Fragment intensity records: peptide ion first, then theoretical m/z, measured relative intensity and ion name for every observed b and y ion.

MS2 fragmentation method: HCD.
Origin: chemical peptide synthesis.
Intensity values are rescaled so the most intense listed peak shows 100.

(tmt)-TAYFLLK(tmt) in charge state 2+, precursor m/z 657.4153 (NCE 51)
(331.218, 85) [b1]
(376.276, 35) [y1]
(402.255, 100) [b2]
(489.360, 18) [y2]
(565.318, 82) [b3]
(602.444, 7) [y3]
(712.387, 27) [b4]
(749.512, 3) [y4]
(825.471, 4) [b5]

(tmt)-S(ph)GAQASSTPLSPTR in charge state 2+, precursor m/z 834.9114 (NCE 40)
(175.119, 100) [y1]
(276.167, 6) [y2]
(373.219, 48) [y3]
(397.169, 36) [b1]
(460.251, 28) [y4]
(525.227, 18) [b3]
(573.336, 37) [y5]
(653.286, 13) [b4]
(670.388, 68) [y6]
(724.323, 9) [b5]
(771.436, 23) [y7]
(858.468, 18) [y8]
(945.500, 23) [y9]
(1016.537, 30) [y10]
(1144.596, 10) [y11]
(1215.633, 8) [y12]
(1272.654, 27) [y13]

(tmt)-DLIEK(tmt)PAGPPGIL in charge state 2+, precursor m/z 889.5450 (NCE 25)
(345.197, 49) [b1]
(399.260, 9) [y4]
(458.281, 24) [b2]
(496.313, 100) [y5]
(553.334, 31) [y6]
(571.365, 33) [b3]
(613.381, 40) [b7^2]
(641.892, 36) [b8^2]
(690.419, 29) [b9^2]
(700.408, 39) [b4]
(721.424, 63) [y8]
(767.456, 29) [b11^2]
(823.998, 55) [b12^2]
(1057.666, 61) [b5]
(1078.682, 16) [y9]
(1207.725, 9) [y10]
(1225.756, 17) [b7]
(1282.777, 31) [b8]

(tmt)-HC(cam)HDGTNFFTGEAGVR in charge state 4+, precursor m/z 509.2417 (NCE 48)
(175.119, 56) [y1]
(274.187, 4) [y2]
(331.209, 30) [y3]
(332.663, 31) [b3^2]
(367.229, 66) [b1]
(390.176, 100) [b4^2]
(402.246, 74) [y4]
(418.687, 52) [b5^2]
(469.211, 10) [b6^2]
(503.236, 6) [y14^3]
(526.232, 41) [b7^2]
(527.260, 61) [b2]
(531.289, 13) [y5]
(588.310, 54) [y6]
(599.767, 3) [b8^2]
(664.319, 19) [b3]
(689.358, 36) [y7]
(779.346, 15) [b4]
(1051.458, 3) [b7]

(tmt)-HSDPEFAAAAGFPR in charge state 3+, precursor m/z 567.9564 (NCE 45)
(175.119, 8) [y1]
(184.118, 4) [b1^2]
(227.634, 4) [b2^2]
(272.172, 10) [y2]
(285.148, 34) [b3^2]
(333.674, 10) [b4^2]
(367.229, 19) [b1]
(398.195, 25) [b5^2]
(419.240, 3) [y3]
(454.261, 9) [b2]
(471.730, 8) [b6^2]
(476.262, 18) [y4]
(507.248, 3) [b7^2]
(547.299, 22) [y5]
(569.288, 100) [b3]
(618.336, 24) [y6]
(666.341, 5) [b4]
(689.373, 22) [y7]
(760.410, 12) [y8]
(795.383, 30) [b5]
(907.478, 6) [y9]
(942.452, 2) [b6]

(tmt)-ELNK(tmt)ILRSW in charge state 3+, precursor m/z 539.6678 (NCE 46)
(205.097, 17) [y1]
(292.129, 9) [y2]
(359.213, 32) [b1]
(448.230, 7) [y3]
(472.297, 100) [b2]
(528.845, 22) [b5^2]
(561.314, 7) [y4]
(573.353, 2) [y7^2]
(585.387, 20) [b6^2]
(586.340, 19) [b3]
(629.895, 8) [y8^2]
(674.398, 8) [y5]
(1031.656, 5) [y6]

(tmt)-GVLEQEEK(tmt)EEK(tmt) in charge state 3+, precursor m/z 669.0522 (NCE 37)
(287.192, 57) [b1]
(376.276, 86) [y1]
(386.260, 100) [b2]
(496.313, 86) [y4^2]
(499.344, 57) [b3]
(505.318, 57) [y2]
(560.834, 71) [y5^2]
(625.356, 29) [y6^2]
(628.387, 71) [b4]
(634.361, 43) [y3]
(686.398, 29) [b8^2]
(689.385, 43) [y7^2]
(750.919, 29) [b9^2]
(753.906, 29) [y8^2]
(756.445, 29) [b5]
(810.448, 43) [y9^2]
(815.440, 29) [b10^2]
(885.488, 29) [b6]
(1014.531, 14) [b7]